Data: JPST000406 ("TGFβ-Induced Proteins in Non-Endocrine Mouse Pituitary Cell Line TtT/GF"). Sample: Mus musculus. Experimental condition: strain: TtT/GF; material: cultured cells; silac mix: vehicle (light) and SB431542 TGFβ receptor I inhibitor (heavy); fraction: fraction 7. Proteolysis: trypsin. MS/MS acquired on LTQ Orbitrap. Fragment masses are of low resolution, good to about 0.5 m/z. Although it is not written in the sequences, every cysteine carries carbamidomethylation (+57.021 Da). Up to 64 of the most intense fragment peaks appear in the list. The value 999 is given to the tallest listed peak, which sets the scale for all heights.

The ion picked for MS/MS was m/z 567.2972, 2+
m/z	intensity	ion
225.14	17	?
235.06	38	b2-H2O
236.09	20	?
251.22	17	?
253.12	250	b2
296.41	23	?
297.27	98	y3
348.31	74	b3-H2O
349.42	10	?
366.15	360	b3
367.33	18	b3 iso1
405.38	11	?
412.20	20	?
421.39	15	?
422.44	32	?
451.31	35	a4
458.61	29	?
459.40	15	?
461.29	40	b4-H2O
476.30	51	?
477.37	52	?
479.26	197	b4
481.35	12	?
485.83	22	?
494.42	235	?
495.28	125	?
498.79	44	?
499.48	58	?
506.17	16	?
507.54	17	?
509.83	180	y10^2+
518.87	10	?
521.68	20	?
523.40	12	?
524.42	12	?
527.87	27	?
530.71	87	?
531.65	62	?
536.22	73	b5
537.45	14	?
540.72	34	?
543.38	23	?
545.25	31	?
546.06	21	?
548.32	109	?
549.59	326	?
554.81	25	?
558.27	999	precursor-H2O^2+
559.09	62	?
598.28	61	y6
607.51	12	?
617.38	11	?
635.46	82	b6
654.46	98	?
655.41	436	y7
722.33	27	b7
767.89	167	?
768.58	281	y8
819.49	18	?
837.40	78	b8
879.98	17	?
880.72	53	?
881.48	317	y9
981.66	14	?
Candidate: DHLLGVSDSGK[Label:13C(6)] (very high, 99%)
Theoretical neutral mass: 1132.5820 Da
Precursor mass error: -1.9 ppm
Explained intensity: 63%
Stretches of unproven order: S9-K11